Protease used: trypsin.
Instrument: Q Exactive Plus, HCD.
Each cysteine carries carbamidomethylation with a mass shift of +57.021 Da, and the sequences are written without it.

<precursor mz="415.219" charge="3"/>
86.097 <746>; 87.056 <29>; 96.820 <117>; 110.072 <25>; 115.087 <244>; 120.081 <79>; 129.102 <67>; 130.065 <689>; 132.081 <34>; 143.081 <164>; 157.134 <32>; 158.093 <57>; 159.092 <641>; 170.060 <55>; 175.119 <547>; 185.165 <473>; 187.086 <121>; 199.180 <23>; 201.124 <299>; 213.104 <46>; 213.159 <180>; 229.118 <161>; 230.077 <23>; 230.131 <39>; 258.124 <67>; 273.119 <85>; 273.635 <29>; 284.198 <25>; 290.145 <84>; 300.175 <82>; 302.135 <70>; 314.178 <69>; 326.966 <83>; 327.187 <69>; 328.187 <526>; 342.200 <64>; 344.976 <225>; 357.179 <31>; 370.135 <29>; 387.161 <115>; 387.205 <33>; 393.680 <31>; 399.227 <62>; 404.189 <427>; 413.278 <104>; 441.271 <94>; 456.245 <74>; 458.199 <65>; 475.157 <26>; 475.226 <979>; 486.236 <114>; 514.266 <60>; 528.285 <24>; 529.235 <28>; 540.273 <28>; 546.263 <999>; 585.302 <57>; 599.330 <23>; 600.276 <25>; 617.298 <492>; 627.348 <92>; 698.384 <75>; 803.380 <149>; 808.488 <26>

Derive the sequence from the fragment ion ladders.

A precursor at m/z 415.219 with charge 3+ means a neutral mass of 1242.635 Da.

The y-ion series, read from the C-terminus, with a start of 19.018 (water plus a proton):
y1 175.119: +156.101 = R
y2 290.145: +115.026 = D
y3 404.189: +114.044 = N
y4 475.226: +71.037 = A
y5 546.263: +71.037 = A
y6 617.298: +71.035 = A
y7 803.380: +186.082 = W
Subtracting the last y ion from MH+: 440.26 = residues left unassigned

From a start of one proton (1.007), the b ions read from the N-terminal end:
b2 213.159: +212.152 = perhaps L/I + V (order unknown)
b3 328.187: +115.028 = D
b4 441.271: +113.084 = L/I
b5 627.348: +186.077 = W
b6 698.384: +71.036 = A

Result: <212.152>DLWAAANDR, incomplete where a mass is shown. I and L are not distinguished.

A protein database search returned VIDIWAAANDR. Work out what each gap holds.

212.152: VI, 212.152 by calculation
Whole peptide: calculated 1242.636 Da, measured 1242.635.

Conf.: near certain, 99%
Identified fragments: Imm-L/I (86.097), Imm-N (87.056), internal AA-CO (115.087), internal AA (143.081), y1-NH3+ (158.093), Imm-W (159.092), y1+ (175.119), a2+ (185.165), internal ID-CO (201.124), b2+ (213.159), internal ID (229.118), internal ND (230.077), internal WA-CO (230.131), internal WA (258.124), y2-NH3+ (273.119), y5++ (273.635), y2+ (290.145), b3+ (328.187), internal IDI (342.200), y3-NH3+ (387.161), y7-NH3++ (393.680), y3+ (404.189), a4+ (413.278), b4+ (441.271), y4-NH3+ (458.199), y4+ (475.226), internal DIWA (486.236), internal IDIW (528.285), y5-NH3+ (529.235), y5+ (546.263), y6-NH3+ (600.276), y6+ (617.298), b5+ (627.348), b6+ (698.384), y7+ (803.380)